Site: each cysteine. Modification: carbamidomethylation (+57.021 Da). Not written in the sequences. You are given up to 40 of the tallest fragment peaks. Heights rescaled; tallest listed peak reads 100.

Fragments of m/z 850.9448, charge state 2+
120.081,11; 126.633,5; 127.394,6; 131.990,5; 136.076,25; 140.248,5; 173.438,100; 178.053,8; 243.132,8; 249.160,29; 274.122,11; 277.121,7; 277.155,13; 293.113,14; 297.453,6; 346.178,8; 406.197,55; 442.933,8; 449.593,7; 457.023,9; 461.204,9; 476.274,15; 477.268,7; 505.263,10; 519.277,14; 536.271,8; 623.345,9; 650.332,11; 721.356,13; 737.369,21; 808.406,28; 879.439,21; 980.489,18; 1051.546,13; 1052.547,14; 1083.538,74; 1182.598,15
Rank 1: IYELVPSFEFLSEK (fairly confident, 90%)
PTMs: none
Molecular formula: C82H121N15O24
Error: +2.4 ppm
Share of listed intensity explained: 49%
Backbone bonds with an ion: 6 of 13
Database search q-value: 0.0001
From protein: Dynein axonemal heavy chain 8 (Dnah8, Q91XQ0)
Position in protein: 3001-3014
Protein's organism: Mus musculus
Precursor neutral mass: 1699.875 Da
Residues the ladder does not order: I1-Y2, P6-E9, L11-K14
Marked peaks:
120.08 → F immonium
136.08 → Y immonium
243.13 → internal EL
249.16 → a2
277.16 → b2
293.11 → internal YE
406.20 → b3
461.20 → internal PSFE
476.27 → y4
505.26 → internal YELV
519.28 → b4
623.35 → y5
721.36 → internal PSFEFL
1083.54 → y9
1182.60 → y10

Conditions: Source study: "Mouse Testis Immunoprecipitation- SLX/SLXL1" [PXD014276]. Taxon: Mus musculus. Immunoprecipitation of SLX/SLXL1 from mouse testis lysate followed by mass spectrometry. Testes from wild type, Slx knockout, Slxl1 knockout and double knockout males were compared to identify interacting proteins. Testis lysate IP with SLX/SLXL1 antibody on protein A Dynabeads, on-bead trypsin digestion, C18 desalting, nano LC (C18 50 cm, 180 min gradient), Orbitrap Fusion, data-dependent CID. Conditions of this sample: material: testis lysate; treatment: SLX/SLXL1 antibody immunoprecipitation. The protease here was trypsin. MS2 fragmentation method: HCD.